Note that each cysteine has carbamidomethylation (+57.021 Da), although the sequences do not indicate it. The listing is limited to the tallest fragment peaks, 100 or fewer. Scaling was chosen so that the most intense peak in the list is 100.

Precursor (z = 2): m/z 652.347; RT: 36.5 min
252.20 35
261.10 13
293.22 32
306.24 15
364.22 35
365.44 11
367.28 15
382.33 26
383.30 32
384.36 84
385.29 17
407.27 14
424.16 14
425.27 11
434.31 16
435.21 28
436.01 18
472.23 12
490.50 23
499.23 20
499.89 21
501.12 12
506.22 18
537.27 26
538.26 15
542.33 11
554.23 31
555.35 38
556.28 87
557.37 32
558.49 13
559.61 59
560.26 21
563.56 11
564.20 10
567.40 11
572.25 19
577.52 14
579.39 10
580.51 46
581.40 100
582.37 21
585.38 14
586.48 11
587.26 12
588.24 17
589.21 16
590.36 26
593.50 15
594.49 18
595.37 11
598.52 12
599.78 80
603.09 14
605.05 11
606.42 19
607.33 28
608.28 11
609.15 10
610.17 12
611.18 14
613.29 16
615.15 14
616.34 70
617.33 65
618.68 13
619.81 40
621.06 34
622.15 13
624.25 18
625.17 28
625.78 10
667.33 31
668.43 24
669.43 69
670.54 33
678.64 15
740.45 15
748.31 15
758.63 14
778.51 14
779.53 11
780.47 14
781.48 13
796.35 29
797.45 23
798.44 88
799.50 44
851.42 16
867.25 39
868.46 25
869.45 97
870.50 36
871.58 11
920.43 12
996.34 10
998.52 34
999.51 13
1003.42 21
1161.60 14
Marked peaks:
y10^2+	581.40
y8	869.45
y7	798.44
y5	556.28
y3	384.36
y6	669.43
y7 isotope	799.50
y8 isotope	870.50
y9	998.52
y6 isotope	670.54
y5 isotope	557.37
b4	435.21
y9^2+	499.89
y4	499.23
b5	506.22
y3 isotope	385.29
y8-18	851.42
b3	306.24
b7	748.31
y3-17	367.28
y7-18	780.47
y10	1161.60
y9 isotope	999.51
b9	920.43
Shortlist:
1) AAYEAELGDAR(+6.02)K(+4.03) (99%)
PTMs: a heavy SILAC label on R11 and a SILAC label on K12 | Monoisotopic mass: 1302.6813 Da | Backbone bonds with an ion: 8 of 11 | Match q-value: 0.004 | Source protein: Prelamin-A/C (LMNA, P02545) | Location: 79-90 | Taxon: Homo sapiens | Neutral mass: 1302.679 Da | Order not fixed by the main ion series: A10-K12

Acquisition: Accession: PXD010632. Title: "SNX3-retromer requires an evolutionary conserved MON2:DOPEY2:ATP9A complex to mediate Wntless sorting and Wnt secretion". The sample was prepared from Homo sapiens. Recorded for this sample: strain: RPE-1; material: cell lysate; extract: GFP nanotrap immunoprecipitation; silac channels: GFP (light), GFP-SNX3 (medium), GFP-SNX12 (heavy). Digestion of the proteins employed trypsin. The mass spectrometer used was LTQ Orbitrap Velos, with CID as the fragmentation method. Fragments were measured at unit resolution, so match them within 0.5 m/z.